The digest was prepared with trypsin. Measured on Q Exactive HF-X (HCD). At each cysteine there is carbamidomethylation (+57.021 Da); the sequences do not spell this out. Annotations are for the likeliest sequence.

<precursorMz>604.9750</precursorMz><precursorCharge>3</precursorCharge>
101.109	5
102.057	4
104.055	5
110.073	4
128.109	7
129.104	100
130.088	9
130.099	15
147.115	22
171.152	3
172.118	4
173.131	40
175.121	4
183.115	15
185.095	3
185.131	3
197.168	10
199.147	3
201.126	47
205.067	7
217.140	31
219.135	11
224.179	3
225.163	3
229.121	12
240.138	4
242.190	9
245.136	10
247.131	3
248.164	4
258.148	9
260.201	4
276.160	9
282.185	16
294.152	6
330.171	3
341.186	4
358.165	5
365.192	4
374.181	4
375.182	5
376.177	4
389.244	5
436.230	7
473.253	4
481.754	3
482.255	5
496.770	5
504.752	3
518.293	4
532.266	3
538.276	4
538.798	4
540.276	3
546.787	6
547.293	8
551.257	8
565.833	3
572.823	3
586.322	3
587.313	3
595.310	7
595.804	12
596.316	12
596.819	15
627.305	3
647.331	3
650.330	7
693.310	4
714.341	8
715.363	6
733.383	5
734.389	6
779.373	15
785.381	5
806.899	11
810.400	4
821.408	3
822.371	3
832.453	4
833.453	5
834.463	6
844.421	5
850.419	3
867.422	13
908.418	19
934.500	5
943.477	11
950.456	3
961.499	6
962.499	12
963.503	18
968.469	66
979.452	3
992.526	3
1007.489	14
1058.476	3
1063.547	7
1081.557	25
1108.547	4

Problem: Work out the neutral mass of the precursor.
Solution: M = (m/z − 1.00728) × 3 = 1811.903 Da.

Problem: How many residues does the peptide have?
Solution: The peptide is 17 residues long.

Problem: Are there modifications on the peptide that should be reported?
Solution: Yes: deamidation on N8.

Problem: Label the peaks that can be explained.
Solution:
101.11,imm(K)
102.06,imm(E)
129.10,y1-H2O+
130.09,y1-NH3+
147.12,y1+
173.13,a2+
183.12,b2-H2O+
201.13,b2+
258.15,y2-H2O+
276.16,y2+
330.17,TLN[Deamidated] internal
341.19,PDK internal
540.28,y4+
627.31,y5+
714.34,y6+
785.38,y7+
806.90,y15++
850.42,y16++
1058.48,y10+
1081.56,b11-H2O+

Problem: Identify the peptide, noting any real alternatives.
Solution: ISPDKTLN[Deamidated]GTASSTYEK [0.98]

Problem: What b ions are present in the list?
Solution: b2.

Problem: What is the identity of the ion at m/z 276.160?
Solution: mz=276.160; ion=y2+; description=the last 2 residues (EK), charge 1+

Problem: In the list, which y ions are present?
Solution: y1, y2, y4, y5, y6, y7, y10, y15 and y16.

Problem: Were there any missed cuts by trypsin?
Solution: 1 missed, following K5.